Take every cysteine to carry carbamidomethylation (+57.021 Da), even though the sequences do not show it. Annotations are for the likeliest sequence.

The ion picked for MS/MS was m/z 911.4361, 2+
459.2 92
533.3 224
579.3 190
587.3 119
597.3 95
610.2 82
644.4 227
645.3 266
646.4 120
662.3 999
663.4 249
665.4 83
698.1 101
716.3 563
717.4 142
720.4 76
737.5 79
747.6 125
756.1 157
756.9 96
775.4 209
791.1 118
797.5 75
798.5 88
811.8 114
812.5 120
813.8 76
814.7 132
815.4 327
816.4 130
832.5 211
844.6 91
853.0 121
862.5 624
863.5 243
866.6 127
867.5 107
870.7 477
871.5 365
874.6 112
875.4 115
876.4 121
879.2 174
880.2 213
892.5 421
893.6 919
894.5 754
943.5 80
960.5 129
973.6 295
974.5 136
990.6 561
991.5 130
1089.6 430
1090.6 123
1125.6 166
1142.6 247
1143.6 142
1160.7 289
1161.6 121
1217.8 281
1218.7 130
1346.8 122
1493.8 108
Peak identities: 533.3 y5, 662.3 y6, 775.4 y7, 862.5 y8, 990.6 y9, 1089.6 y10, 1160.7 y11, 1217.8 y12, 1493.8 y14, 747.6 y14 2+, 832.5 b8, 960.5 b9, 973.6 y9-NH3, 459.2 b4-NH3, 587.3 b5-H2O, 645.3 b6-NH3, 716.3 b7-NH3, 815.4 b8-NH3, 943.5 b9-NH3, 1142.6 b11-H2O, 644.4 y6-H2O or b6-H2O, 646.4 b6-NH3 iso1, 663.4 y6 iso1, 717.4 b7-NH3 iso1, 816.4 b8-NH3 iso1, 863.5 y8 iso1, 974.5 y9-NH3 iso1, 991.5 y9 iso1, 1090.6 y10 iso1, 1161.6 y11 iso1, 1218.7 y12 iso1
Match: QAEM(ox)EGAVQSIQ(deam)GELSK
How sure: 98%
Mods: oxidation on M4 and deamidation on Q12
Formula: C74H124N20O31S
Precursor error: +6.3 ppm
Matched intensity: 56%
Bonds covered: 9 of 16
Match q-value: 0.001
Protein: Caveolae-associated protein 1 (CAVIN1, Q6NZI2)
Observed mass: 1820.858 Da
Order taken from the database: Q1-E3, M4-E5, G13-K17

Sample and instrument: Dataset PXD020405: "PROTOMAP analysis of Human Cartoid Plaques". The biological source of the sample is Homo sapiens. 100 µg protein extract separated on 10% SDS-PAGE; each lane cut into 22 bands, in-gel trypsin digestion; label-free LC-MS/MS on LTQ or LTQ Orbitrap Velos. Digestion was done with trypsin. Method used for fragmentation: CID. Fragment m/z values are accurate only to about 0.5.